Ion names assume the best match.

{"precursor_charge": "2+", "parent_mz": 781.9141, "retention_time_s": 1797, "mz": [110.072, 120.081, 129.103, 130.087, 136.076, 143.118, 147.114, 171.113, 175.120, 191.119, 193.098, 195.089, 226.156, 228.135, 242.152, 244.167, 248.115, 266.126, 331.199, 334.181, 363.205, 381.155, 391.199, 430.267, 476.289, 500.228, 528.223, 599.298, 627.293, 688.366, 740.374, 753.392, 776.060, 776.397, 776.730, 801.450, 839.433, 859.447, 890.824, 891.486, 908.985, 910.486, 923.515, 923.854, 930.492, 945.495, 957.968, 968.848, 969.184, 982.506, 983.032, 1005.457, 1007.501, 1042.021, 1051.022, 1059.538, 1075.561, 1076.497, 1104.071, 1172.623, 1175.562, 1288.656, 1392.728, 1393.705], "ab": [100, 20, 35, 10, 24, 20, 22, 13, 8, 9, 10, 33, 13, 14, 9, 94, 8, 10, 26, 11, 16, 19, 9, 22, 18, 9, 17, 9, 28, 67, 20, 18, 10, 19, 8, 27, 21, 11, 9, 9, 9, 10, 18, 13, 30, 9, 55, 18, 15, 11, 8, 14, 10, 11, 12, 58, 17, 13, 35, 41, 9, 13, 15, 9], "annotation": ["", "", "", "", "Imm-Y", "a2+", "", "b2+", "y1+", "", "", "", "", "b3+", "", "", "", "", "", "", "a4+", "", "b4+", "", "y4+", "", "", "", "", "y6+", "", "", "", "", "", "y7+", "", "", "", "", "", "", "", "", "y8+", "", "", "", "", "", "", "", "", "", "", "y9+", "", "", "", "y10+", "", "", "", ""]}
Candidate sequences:
1) AVGYLEELPDVTTR: very strong, 99%
Modified residues: none
Molecular formula: C69H111N17O24
Theoretical neutral mass: 1561.7988 Da
Mass error: +9.5 ppm
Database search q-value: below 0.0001
Organism: Acididesulfobacillus acetoxydans
Measured neutral mass: 1561.814 Da
Order not fixed by the main ion series: A1-V2, P9-D10, V11-T13
Probable co-eluting peptide: HGADFVLVAPNRIDYMDVSPK, charge 3, m/z 782.07; its peaks: y1+ 147.114, b2+ 195.089, y2+ 244.167, b3+ 266.126, y3+ 331.199, b4+ 381.155, y4+ 430.267, b5+ 528.223, b6+ 627.293, b7+ 740.374, b9+ 910.486

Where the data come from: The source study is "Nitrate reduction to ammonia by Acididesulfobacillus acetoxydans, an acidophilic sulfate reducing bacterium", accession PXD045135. The origin of the sample is Acididesulfobacillus acetoxydans. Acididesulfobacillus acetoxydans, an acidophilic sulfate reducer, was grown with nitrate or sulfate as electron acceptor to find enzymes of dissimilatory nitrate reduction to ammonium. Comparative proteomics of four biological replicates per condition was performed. Digestion enzyme: trypsin. Measured on Orbitrap Exploris 480 (HCD).